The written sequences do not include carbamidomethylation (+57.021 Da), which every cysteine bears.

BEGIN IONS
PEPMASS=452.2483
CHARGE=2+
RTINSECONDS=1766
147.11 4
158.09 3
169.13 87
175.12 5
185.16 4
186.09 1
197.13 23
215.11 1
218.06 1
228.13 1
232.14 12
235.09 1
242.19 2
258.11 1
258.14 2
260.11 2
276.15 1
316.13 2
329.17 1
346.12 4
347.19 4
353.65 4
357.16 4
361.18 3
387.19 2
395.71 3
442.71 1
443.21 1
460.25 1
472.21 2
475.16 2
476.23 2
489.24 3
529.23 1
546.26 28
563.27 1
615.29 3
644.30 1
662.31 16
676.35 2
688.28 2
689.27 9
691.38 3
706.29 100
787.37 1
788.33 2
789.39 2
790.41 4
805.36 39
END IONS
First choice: LKWEAEK
Assignment confidence: 90%
Molecular formula: C42H66N10O12
Mass error: -4.6 ppm
Backbone bonds with an ion: 6 of 6
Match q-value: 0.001
Protein: Zinc-alpha-2-glycoprotein (Azgp1, Q64726)
Interpreted peaks:
147.11: y1+
276.15: y2+
347.19: y3+
476.23: y4+
662.31: y5+
790.41: y6+
395.71: y6++
242.19: b2+
258.14: y2-H2O+
644.30: y5-H2O+
387.19: y6-NH3++

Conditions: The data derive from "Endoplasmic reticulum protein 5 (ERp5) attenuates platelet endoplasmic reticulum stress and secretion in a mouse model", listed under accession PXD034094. This one is from Mus musculus. Experimental condition: genotype: wild type; material: platelet releasate; treatment: thrombin 0.5 U/ml; time: 5 min; sex: male. Cleaved with trypsin. Mass spectrometer: Q Exactive HF. Fragmentation method: HCD.